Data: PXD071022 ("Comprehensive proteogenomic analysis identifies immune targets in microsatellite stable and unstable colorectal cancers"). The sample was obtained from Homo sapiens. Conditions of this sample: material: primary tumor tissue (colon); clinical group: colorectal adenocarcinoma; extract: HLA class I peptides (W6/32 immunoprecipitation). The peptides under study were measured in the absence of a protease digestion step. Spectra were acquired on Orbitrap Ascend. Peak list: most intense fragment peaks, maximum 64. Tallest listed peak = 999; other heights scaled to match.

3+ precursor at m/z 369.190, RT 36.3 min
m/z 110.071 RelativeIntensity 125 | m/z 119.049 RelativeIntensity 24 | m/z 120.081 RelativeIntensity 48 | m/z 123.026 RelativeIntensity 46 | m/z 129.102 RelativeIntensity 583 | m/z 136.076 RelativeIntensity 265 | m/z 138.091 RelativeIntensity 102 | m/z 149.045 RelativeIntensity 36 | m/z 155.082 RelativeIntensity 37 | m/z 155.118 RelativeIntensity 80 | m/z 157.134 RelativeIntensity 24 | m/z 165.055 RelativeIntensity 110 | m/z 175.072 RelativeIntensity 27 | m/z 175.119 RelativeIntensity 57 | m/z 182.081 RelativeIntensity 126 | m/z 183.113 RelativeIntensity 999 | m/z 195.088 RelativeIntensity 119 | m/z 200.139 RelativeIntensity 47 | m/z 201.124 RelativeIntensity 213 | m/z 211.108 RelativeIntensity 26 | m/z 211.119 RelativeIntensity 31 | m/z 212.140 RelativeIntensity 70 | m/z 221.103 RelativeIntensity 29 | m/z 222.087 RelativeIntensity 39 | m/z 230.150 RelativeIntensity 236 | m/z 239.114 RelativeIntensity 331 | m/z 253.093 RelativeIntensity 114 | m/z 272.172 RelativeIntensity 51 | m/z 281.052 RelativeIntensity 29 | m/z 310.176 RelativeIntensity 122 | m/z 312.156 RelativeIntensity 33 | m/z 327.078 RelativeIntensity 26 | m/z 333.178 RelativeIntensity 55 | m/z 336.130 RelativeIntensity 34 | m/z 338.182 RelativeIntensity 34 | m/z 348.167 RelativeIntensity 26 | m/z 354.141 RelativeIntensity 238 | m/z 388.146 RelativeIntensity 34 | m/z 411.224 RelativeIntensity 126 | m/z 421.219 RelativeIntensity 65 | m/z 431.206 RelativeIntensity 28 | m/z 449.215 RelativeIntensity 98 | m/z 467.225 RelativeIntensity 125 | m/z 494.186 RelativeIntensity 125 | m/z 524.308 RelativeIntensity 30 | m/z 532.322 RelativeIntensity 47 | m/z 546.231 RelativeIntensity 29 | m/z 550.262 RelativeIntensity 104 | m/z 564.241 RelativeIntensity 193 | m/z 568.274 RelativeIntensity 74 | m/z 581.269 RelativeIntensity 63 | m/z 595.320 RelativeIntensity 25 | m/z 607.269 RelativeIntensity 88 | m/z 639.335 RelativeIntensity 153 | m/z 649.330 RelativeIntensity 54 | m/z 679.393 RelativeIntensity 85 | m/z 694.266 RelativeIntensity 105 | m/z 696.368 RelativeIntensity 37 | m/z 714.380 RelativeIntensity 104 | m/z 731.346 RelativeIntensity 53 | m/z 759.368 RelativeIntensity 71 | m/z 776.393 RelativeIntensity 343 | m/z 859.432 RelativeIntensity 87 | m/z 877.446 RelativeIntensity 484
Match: EVTHDITKY [99%]
Modifications: none | Calculated mass: 1104.5451 Da | Matched intensity: 39% | Backbone bonds with an ion: 7 of 8 | Organism: Homo sapiens | Precursor neutral mass: 1104.548 Da | Order not shown by the fragments: E1-V2
Annotated peaks: y7 = 877.446, y6 = 776.393, Y immonium = 136.076, int(THD) = 354.141, a2 = 201.124, b5-18 = 564.241, y5 = 639.335, y1 = 182.081, y3 = 411.224, b4 = 467.225, H immonium = 110.071, y2 = 310.176, b4-18 = 449.215, y7-18 = 859.432, y6-17 = 759.368, int(THD-18) = 336.130, int(VTH) = 338.182, b3-18 = 312.156, y4 = 524.308, b2-18 = 211.108